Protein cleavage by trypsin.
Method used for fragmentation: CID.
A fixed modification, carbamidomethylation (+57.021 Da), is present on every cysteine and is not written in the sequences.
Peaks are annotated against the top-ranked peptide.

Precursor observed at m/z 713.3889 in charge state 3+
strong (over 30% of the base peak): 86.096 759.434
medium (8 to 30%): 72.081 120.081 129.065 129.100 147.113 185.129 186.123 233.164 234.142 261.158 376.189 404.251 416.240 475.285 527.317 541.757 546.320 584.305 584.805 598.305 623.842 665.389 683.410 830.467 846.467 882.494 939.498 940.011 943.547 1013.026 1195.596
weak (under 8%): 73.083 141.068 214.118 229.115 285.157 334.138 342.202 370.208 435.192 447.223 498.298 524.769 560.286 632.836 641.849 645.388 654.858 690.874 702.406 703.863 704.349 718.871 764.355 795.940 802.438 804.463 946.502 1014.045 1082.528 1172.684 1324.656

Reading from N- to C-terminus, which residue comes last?
K = lysine.

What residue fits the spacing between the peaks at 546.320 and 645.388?
The gap is 99.068, which matches valine (V), residue mass 99.068.

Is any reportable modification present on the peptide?
No modification to report.

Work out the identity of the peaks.
147.113 -> y1 +K; 234.142 -> y2 +S; 404.251 -> y4 +AV; 475.285 -> y5 +A; 546.320 -> y6 +A; 645.388 -> y7 +V; 702.406 -> y8 +G; 759.434 -> y9 +G; 830.467 -> y10 +A; 943.547 -> y11 +L; 795.940 -> y17++; 846.467 -> y18++ +T; 939.498 -> y20++ +DA; 1013.026 -> y21++ +F; 261.158 -> b2 +LF; 376.189 -> b3 +D; 447.223 -> b4 +A; 1082.528 -> b10; 541.757 -> b10++; 1195.596 -> b11 +L; 598.305 -> b11++; 718.871 -> b14++ +LAG; 129.100 -> y1-H2O; 764.355 -> b7-H2O; 233.164 -> a2; 129.065 -> internal AG; 185.129 -> internal LA; 186.123 -> internal GK; 214.118 -> internal GGV; 229.115 -> internal DL; 285.157 -> internal AGGV; 334.138 -> internal FDA; 342.202 -> internal DLL; 72.081 -> imm V; 86.096 -> imm L/I; 120.081 -> imm F; 73.083 -> imm V iso1

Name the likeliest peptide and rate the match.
{"LFDATSFGKDLLAGGVAAAVSK": "99%"}

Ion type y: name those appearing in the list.
y1, y2, y4, y5, y6, y7, y8, y9, y10, y11, y17, y18, y20 and y21.

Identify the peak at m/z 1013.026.
That peak, m/z 1013.026, is y21++: the last 21 residues (FDATSFGKDLLAGGVAAAVSK), charge 2+.

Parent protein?
ADP/ATP translocase (SLC25A31, F7DPW3), residues 18 to 39.

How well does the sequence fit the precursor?
The calculated m/z comes out at 713.3879, for an error of +1.4 ppm.